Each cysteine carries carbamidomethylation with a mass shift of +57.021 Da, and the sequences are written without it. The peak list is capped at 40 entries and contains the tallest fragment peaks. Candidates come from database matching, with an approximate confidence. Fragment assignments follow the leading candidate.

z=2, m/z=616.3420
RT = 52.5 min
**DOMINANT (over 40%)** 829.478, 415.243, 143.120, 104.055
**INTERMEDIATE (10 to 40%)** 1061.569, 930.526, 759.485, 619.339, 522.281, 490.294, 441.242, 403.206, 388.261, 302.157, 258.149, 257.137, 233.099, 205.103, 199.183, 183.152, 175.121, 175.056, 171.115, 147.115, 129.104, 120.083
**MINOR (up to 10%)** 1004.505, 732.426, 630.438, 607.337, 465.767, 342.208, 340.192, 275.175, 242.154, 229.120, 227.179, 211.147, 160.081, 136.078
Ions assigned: 147.115 y1 +K, 490.294 y4 +TIE, 619.339 y5 +E, 732.426 y6 +L, 829.478 y7 +P, 415.243 y7 2+, 930.526 y8 +T, 465.767 y8 2+, 1061.569 y9 +M, 171.115 b2 +GI, 302.157 b3 +M, 403.206 b4 +T, 129.104 y1-H2O, 258.149 y2-H2O, 522.281 y9-H2O 2+, 143.120 a2, 607.337 precursor-H2O 2+, 183.152 int(PL-CO), 205.103 int(MT-CO), 211.147 int(PL), 233.099 int(MT), 340.192 int(PLE), 441.242 int(TPLE), 104.055 M immonium
Top hit: GIMTPLETIEK, 0.99
Modified residues: none; Molecular formula: C54H94N12O18S; Bonds covered: 7 of 10; Source protein: Cytidylate kinase (cmk, A0AAW8RAL7); Protein positions: 166-176; Organism: Carnobacterium divergens; Neutral mass: 1230.669 Da; Order not fixed by the main ion series: G1-I2, T8-E10

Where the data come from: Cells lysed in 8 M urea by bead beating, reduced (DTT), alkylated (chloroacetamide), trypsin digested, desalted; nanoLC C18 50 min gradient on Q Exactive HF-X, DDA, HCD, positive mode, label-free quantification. Sample details: material: bacterial cells; medium: meat simulation medium; time: exponential growth phase. Digestion of the proteins employed trypsin. Instrument: Q Exactive HF-X; fragmentation: HCD.